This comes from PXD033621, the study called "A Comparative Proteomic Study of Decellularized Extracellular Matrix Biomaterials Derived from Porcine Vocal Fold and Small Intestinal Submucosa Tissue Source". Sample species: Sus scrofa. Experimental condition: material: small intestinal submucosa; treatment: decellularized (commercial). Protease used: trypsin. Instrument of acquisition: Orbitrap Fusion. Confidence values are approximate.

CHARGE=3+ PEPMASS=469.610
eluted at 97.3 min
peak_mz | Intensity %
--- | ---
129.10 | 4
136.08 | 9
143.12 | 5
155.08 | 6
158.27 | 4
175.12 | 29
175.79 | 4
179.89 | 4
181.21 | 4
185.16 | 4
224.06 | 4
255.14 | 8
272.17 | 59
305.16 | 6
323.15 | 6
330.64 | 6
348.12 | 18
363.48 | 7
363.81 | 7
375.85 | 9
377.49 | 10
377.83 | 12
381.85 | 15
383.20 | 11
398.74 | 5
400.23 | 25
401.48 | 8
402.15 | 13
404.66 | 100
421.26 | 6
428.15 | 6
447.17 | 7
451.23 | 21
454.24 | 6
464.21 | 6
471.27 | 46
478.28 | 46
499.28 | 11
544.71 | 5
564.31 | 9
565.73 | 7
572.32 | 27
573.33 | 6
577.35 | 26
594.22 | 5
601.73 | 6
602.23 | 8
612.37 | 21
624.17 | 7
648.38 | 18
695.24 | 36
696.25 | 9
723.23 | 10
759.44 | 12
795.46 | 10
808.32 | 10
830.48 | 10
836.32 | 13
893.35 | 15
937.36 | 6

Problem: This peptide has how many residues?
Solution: It contains 13 residues.

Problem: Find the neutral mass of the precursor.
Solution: 1405.808 Da, found by subtracting 1.00728 from the m/z and multiplying the difference by 3.

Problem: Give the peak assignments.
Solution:
y1 +R 175.12
y3 +VF 421.26
y4 +G 478.28
y5 +V 577.35
y6 +A 648.38
y7 +F 795.46
b5 499.28
b6 +I 612.37
b7 +F 759.44
b8 +A 830.48
y2-NH3 305.16

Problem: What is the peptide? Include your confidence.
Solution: DKGVVIFAVGVFR
Confidence in the match: 99%
Alternative assignments: nothing close

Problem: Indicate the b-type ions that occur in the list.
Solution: b5, b6, b7 and b8.

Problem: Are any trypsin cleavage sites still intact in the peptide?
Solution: Cleavage was missed after K2, for a total of 1.

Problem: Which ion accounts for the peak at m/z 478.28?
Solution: The ion y4 accounts for m/z 478.28: the last 4 residues (GVFR), charge 1+.